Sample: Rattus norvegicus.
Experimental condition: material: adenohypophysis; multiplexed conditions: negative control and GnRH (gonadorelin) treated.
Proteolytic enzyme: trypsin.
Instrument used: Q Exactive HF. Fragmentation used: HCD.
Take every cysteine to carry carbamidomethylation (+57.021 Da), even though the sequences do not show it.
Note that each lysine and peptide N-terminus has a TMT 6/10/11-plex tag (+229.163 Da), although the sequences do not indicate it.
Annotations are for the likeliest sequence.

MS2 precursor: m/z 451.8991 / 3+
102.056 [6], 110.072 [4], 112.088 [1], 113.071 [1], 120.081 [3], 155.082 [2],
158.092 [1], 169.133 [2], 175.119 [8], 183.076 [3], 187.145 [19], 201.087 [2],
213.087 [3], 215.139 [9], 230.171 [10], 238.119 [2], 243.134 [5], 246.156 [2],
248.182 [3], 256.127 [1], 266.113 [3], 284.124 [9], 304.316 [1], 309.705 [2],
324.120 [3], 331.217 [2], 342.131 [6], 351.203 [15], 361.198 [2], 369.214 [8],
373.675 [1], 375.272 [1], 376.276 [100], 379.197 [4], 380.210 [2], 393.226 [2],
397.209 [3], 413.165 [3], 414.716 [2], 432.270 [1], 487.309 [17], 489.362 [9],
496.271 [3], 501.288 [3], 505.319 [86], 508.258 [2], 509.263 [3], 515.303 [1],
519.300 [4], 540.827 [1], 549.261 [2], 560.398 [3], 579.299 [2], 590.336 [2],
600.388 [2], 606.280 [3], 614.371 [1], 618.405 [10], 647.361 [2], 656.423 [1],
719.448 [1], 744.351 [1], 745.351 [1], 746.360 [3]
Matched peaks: R-NH3 immonium at 112.088, y1-NH3 at 158.092, y1 at 175.119, cleaved tag at 230.171, b1 at 331.217, y2 at 361.198, y7-H2O^2+ at 373.675, b2 at 432.270, b3-H2O at 501.288, b3 at 519.300, y4 at 549.261, b4 at 590.336, y5 at 606.280, b5 at 647.361
Peptide candidates:
- TTSAGTGGMWR, 90%
Elemental formula: C54[13C]4H93N16[15N]O18S | Theoretical neutral mass: 1352.6710 Da | Precursor mass error: +3.3 ppm | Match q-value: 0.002 | Organism: Rattus norvegicus | Residues whose order the peaks leave open: G8-M9